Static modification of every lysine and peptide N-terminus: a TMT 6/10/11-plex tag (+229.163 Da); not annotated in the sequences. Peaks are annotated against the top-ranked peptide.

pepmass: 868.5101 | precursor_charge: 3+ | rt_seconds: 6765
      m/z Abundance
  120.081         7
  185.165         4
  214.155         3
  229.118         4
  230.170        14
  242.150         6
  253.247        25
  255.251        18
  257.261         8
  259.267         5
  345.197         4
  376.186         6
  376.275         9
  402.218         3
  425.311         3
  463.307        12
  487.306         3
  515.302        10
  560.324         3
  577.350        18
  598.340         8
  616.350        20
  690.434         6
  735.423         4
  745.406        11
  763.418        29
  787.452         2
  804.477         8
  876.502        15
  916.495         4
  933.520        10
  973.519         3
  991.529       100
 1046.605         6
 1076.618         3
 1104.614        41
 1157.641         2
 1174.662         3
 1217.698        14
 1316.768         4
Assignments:
| m/z | ion |
|---|---|
| 120.081 | imm F |
| 214.155 | int(IQ-28) |
| 229.118 | int(LD) |
| 230.170 | tag ion |
| 242.150 | int(IQ) |
| 345.197 | b1 |
| 376.186 | int(FLD) |
| 376.275 | y1 |
| 402.218 | b2 |
| 463.307 | y2 |
| 487.306 | a3 |
| 515.302 | b3 |
| 560.324 | y3-17 |
| 577.350 | y3 |
| 598.340 | b4-18 |
| 616.350 | b4 |
| 690.434 | y4 |
| 735.423 | a5 |
| 745.406 | b5-18 |
| 763.418 | b5 |
| 787.452 | y5-17 |
| 804.477 | y5 |
| 876.502 | b6 |
| 916.495 | y6-17 |
| 933.520 | y6 |
| 973.519 | b7-18 |
| 991.529 | b7 |
| 1046.605 | y7 |
| 1076.618 | a8 |
| 1104.614 | b8 |
| 1157.641 | y8-17 |
| 1174.662 | y8 |
| 1217.698 | b9 |
| 1316.768 | b10 |
Possible peptides:
- DGLTFLDLIVIQIENLNSK: almost certain
Monoisotopic mass: 2602.4987 Da
Precursor mass error: +3.7 ppm
Matched intensity: 86%
Observed mass: 2602.508 Da
Order taken from the database: none

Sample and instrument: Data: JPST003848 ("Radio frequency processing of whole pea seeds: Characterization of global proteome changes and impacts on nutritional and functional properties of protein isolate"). The sample derives from Lathyrus oleraceus subsp. oleraceus. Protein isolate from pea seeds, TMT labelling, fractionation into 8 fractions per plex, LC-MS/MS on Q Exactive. Proteins were cut into peptides with trypsin. Acquisition instrument: Q Exactive.